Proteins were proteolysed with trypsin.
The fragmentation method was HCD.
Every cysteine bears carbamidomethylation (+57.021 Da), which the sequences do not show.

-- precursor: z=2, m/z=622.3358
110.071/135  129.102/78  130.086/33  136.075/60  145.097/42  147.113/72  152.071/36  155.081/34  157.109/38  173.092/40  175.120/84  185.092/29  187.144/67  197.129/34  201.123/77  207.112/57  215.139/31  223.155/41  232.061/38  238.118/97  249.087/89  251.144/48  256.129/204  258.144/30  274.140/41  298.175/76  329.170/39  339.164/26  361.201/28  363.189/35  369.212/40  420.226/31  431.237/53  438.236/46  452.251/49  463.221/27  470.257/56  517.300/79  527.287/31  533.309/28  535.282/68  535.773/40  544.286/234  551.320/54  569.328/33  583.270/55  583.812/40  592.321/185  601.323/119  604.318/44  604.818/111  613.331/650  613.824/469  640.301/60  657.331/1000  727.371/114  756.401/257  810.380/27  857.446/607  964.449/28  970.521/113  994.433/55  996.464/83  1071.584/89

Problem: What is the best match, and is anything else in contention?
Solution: ATTLTVPEQQR (prob. 99%)

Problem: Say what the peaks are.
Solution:
ion	m/z
y1	175.120
y3	431.237
y5	657.331
y5^2	329.170
y6	756.401
y7	857.446
y9	1071.584
b2	173.092
b3	274.140
y1-H2O	157.109
y5-NH3	640.301
y7-H2O^2	420.226
y9-H2O^2	527.287
b2-H2O	155.081
b3-H2O	256.129
b4-H2O	369.212
b5-H2O	470.257
b6-H2O	569.328
a2	145.097
precursor-H2O^2	613.331
precursor-NH3^2	613.824
internal TL-CO	187.144
internal VP	197.129
internal TV	201.123
internal TL	215.139
internal TVP	298.175

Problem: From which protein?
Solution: Regulating synaptic membrane exocytosis protein 1 (Rims1, Q99NE5, Mus musculus), residues 770 to 780.

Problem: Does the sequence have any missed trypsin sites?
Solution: Missed sites: 0.

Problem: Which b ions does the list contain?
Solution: b2 and b3.